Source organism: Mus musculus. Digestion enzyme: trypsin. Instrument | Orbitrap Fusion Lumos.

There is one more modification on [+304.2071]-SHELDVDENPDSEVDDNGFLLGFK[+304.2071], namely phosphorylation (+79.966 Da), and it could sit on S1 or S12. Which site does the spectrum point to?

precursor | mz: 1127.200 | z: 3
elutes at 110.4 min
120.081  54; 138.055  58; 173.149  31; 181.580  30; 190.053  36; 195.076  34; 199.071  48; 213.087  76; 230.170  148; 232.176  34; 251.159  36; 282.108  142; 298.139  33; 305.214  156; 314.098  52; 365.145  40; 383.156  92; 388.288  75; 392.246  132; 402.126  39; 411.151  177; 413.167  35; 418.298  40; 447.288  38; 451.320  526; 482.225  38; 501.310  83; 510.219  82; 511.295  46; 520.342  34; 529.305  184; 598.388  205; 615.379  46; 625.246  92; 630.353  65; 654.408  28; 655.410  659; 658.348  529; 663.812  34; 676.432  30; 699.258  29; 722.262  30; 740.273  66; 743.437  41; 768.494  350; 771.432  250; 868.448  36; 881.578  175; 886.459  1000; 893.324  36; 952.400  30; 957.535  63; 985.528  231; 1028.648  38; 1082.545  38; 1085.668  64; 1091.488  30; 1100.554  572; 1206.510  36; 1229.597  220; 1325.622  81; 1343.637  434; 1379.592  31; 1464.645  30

Take b3 at 658.348, b5 at 886.459 and b9 at 1343.637: this evidence fits S12 and not S1. The position is S12, as in [+304.2071]-SHELDVDENPDS[+79.9663]EVDDNGFLLGFK[+304.2071].

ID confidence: firm
Matched peaks: imm. F at 120.081; int(PD) at 213.087; whole tag at 305.214; b1 at 392.246; int(DDNG) at 402.126; y1 at 451.320; a2 at 501.310; b2-H2O at 511.295; b2 at 529.305; y2 at 598.388; a3 at 630.353; y3 at 655.410; b3 at 658.348; b9-NH3^2 at 663.812; a4 at 743.437; y4 at 768.494; b4 at 771.432; b5-H2O at 868.448; y5 at 881.578; b5 at 886.459; a6 at 957.535; b6 at 985.528; y6 at 1028.648; b7-H2O at 1082.545; y7 at 1085.668; b7 at 1100.554; b8 at 1229.597; b9-H2O at 1325.622; b9 at 1343.637